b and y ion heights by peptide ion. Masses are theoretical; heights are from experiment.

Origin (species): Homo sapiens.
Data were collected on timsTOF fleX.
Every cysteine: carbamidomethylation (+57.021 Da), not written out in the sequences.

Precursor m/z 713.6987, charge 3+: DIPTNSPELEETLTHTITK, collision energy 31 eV
  peak(229.12, 3) (b2)
  peak(248.16, 4) (y2)
  peak(326.17, 1) (b3)
  peak(350.70, 4) (y6++)
  peak(361.24, 3) (y3)
  peak(407.25, 5) (y7++)
  peak(427.22, 1) (b4)
  peak(457.77, 9) (y8++)
  peak(462.29, 5) (y4)
  peak(522.29, 5) (y9++)
  peak(541.26, 2) (b5)
  peak(586.81, 4) (y10++)
  peak(599.35, 4) (y5)
  peak(628.29, 5) (b6)
  peak(643.35, 3) (y11++)
  peak(700.40, 11) (y6)
  peak(725.35, 4) (b7)
  peak(756.40, 13) (y13++)
  peak(799.92, 10) (y14++)
  peak(813.48, 3) (y7)
  peak(854.39, 2) (b8)
  peak(856.94, 20) (y15++)
  peak(907.46, 11) (y16++)
  peak(914.53, 5) (y8)
  peak(955.99, 100) (y17++)
  peak(1043.57, 9) (y9)
  peak(1096.52, 2) (b10)
  peak(1172.62, 3) (y10)
  peak(1285.70, 4) (y11)
  peak(1414.74, 3) (y12)
  peak(1511.80, 1) (y13)

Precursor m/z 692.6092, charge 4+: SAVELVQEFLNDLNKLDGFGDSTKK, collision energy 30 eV
  peak(387.19, 68) (b4)
  peak(500.27, 100) (b5)
  peak(635.34, 72) (y6)
  peak(769.40, 73) (y14++)
  peak(826.42, 79) (y15++)
  peak(839.43, 38) (y8)
  peak(856.44, 42) (b8)
  peak(954.45, 62) (y9)
  peak(956.49, 73) (y17++)
  peak(1021.02, 44) (y18++)
  peak(1134.58, 48) (y20++)
  peak(1230.64, 29) (b11)

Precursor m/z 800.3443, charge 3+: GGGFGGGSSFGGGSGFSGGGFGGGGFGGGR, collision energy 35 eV
  peak(289.16, 16) (y3)
  peak(319.14, 62) (b4)
  peak(346.18, 33) (y4)
  peak(361.17, 26) (y9++)
  peak(376.16, 4) (b5)
  peak(433.18, 27) (b6)
  peak(434.71, 41) (y10++)
  peak(463.22, 30) (y11++)
  peak(490.20, 19) (b7)
  peak(491.73, 26) (y12++)
  peak(493.25, 18) (y5)
  peak(520.24, 30) (y13++)
  peak(550.27, 30) (y6)
  peak(563.75, 33) (y14++)
  peak(577.24, 19) (b8)
  peak(607.29, 46) (y7)
  peak(637.29, 27) (y15++)
  peak(664.27, 47) (b9)
  peak(664.32, 100) (y8)
  peak(665.80, 32) (y16++)
  peak(709.32, 29) (y17++)
  peak(721.34, 55) (y9)
  peak(766.34, 4) (y19++)
  peak(794.85, 25) (y20++)
  peak(811.34, 41) (b10)
  peak(868.36, 32) (b11)
  peak(868.38, 12) (y21++)
  peak(868.41, 25) (y10)
  peak(911.90, 26) (y22++)
  peak(925.38, 9) (b12)
  peak(925.43, 34) (y11)
  peak(982.40, 15) (b13)
  peak(982.45, 27) (y12)
  peak(983.92, 27) (y24++)
  peak(1012.44, 18) (y25++)
  peak(1039.47, 73) (y13)
  peak(1040.95, 30) (y26++)
  peak(1069.43, 45) (b14)
  peak(1126.45, 5) (b15)
  peak(1126.50, 55) (y14)
  peak(1273.52, 30) (b16)
  peak(1273.57, 32) (y15)
  peak(1330.59, 15) (y16)
  peak(1360.56, 20) (b17)
  peak(1531.62, 18) (b20)

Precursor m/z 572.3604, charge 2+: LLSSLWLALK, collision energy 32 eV
  peak(700.40, 6) (b6)
  peak(743.48, 34) (y6)
  peak(813.49, 28) (b7)
  peak(884.52, 15) (b8)
  peak(917.55, 100) (y8)
  peak(997.61, 36) (b9)
  peak(1030.63, 26) (y9)

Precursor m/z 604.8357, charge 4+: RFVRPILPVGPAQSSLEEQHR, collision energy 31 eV
  peak(385.25, 42) (b6++)
  peak(440.24, 35) (y3)
  peak(441.79, 62) (b7++)
  peak(449.72, 26) (y7++)
  peak(490.31, 14) (b8++)
  peak(493.24, 31) (y8++)
  peak(539.85, 28) (b9++)
  peak(557.27, 28) (y9++)
  peak(559.35, 30) (b4)
  peak(568.36, 49) (b10++)
  peak(569.28, 35) (y4)
  peak(652.40, 31) (b12++)
  peak(669.82, 22) (y12++)
  peak(698.32, 84) (y5)
  peak(716.43, 44) (b13++)
  peak(767.88, 23) (y14++)
  peak(803.46, 23) (b15++)
  peak(811.41, 25) (y6)
  peak(898.44, 100) (y7)
  peak(924.53, 29) (b17++)
  peak(985.47, 19) (y8)
  peak(1184.57, 19) (y10)

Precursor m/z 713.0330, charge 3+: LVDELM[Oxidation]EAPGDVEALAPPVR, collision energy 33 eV
  peak(468.29, 51) (y4)
  peak(476.28, 42) (y9++)
  peak(539.33, 60) (y5)
  peak(610.84, 100) (y12++)
  peak(652.41, 14) (y6)
  peak(723.45, 40) (y7)
  peak(852.49, 58) (y8)
  peak(917.43, 27) (b8)
  peak(1186.53, 14) (b11)

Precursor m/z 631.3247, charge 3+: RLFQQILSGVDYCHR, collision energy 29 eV
  peak(393.73, 100) (b6++)
  peak(417.26, 55) (b3)
  peak(453.70, 46) (y7++)
  peak(497.21, 56) (y8++)
  peak(545.32, 20) (b4)
  peak(635.27, 72) (y4)
  peak(673.38, 82) (b5)
  peak(750.30, 32) (y5)
  peak(786.46, 71) (b6)
  peak(849.37, 72) (y6)
  peak(868.43, 82) (y14++)
  peak(899.55, 25) (b7)
  peak(993.42, 26) (y8)
  peak(1106.50, 39) (y9)
  peak(1219.59, 56) (y10)

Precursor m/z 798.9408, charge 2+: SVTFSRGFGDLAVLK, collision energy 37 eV
  peak(260.20, 62) (y2)
  peak(430.30, 100) (y4)
  peak(543.39, 94) (y5)
  peak(658.41, 44) (y6)
  peak(939.47, 32) (b9)
  peak(1054.50, 41) (b10)
  peak(1167.58, 50) (b11)
  peak(1337.68, 32) (b13)
  peak(1450.77, 15) (b14)

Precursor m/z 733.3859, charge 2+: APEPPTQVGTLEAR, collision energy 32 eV
  peak(246.16, 65) (y2)
  peak(298.14, 49) (b3)
  peak(589.33, 44) (y5)
  peak(646.35, 59) (y6)
  peak(721.35, 25) (b7)
  peak(745.42, 56) (y7)
  peak(820.42, 61) (b8)
  peak(873.48, 23) (y8)
  peak(1071.58, 55) (y10)
  peak(1168.63, 100) (y11)
  peak(1297.67, 27) (y12)

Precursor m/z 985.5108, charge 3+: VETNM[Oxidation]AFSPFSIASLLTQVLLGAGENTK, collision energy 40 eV
  peak(248.16, 13) (y2)
  peak(330.17, 9) (b3)
  peak(362.20, 29) (y3)
  peak(444.21, 11) (b4)
  peak(491.25, 23) (y4)
  peak(501.28, 11) (y10++)
  peak(548.27, 46) (y5)
  peak(565.31, 12) (y11++)
  peak(591.24, 26) (b5)
  peak(615.84, 12) (y12++)
  peak(619.30, 62) (y6)
  peak(662.28, 30) (b6)
  peak(672.38, 9) (y13++)
  peak(676.33, 100) (y7)
  peak(728.92, 8) (y14++)
  peak(772.44, 7) (y15++)
  peak(789.41, 82) (y8)
  peak(807.96, 6) (y16++)
  peak(809.35, 49) (b7)
  peak(864.50, 8) (y17++)
  peak(896.38, 30) (b8)
  peak(902.49, 78) (y9)
  peak(981.55, 5) (y19++)
  peak(993.43, 5) (b9)
  peak(1001.56, 28) (y10)
  peak(1030.08, 7) (y20++)
  peak(1073.59, 9) (y21++)
  peak(1129.62, 29) (y11)
  peak(1140.50, 14) (b10)
  peak(1147.13, 7) (y22++)
  peak(1182.64, 6) (y23++)
  peak(1227.54, 1) (b11)
  peak(1230.67, 11) (y12)
  peak(1340.62, 8) (b12)
  peak(1343.75, 12) (y13)
  peak(1411.66, 4) (b13)
  peak(1456.84, 6) (y14)
  peak(1498.69, 8) (b14)
  peak(1543.87, 4) (y15)
  peak(1611.77, 5) (b15)